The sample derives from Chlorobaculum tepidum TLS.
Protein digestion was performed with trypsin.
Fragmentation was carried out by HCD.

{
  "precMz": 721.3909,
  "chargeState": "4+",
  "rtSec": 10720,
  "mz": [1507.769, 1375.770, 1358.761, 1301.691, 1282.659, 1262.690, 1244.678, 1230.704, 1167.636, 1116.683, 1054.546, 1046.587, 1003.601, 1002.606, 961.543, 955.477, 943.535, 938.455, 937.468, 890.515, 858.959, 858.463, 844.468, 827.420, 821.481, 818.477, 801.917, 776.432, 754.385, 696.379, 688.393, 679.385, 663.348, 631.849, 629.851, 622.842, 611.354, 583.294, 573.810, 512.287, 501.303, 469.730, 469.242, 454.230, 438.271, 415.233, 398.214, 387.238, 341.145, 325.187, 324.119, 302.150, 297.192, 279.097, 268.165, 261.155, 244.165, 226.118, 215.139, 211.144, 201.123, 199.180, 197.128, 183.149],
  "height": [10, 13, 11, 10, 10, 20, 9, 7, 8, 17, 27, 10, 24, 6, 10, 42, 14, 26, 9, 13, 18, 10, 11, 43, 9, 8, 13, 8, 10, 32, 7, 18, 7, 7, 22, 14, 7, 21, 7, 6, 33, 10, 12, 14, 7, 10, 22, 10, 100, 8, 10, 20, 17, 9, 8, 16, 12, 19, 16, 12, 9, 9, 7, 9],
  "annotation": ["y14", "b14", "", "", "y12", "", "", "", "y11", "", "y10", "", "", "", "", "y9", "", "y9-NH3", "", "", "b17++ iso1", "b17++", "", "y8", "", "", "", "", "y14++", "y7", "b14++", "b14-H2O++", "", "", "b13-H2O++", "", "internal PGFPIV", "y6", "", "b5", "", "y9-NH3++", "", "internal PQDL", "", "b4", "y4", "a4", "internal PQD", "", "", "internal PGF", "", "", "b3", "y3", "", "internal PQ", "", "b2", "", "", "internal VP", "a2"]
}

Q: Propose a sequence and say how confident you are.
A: IPGFPIVLHGASSVPQDLVQMINAHGGK 99%
Probably mixed in: GPGLIILIPYIDR [z=2] - b4 325.187, b5 438.271, y5 663.348, y6 776.432